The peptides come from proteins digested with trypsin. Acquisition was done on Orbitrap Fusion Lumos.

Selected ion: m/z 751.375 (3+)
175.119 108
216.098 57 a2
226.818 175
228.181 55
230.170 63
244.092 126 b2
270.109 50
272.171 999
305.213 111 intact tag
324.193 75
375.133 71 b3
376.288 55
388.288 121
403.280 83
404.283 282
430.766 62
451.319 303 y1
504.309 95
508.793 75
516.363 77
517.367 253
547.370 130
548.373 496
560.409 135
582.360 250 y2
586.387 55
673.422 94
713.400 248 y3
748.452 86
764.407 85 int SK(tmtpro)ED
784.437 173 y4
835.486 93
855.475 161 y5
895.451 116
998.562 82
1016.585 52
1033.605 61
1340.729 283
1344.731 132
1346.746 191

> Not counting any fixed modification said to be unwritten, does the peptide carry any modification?
Yes, this peptide has a TMTpro tag on K5 and a TMTpro tag on K14.

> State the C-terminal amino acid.
K, that is, lysine.

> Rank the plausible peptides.
NEMSK(tmtpro)EDMQAAMMK(tmtpro) (confidence 99%)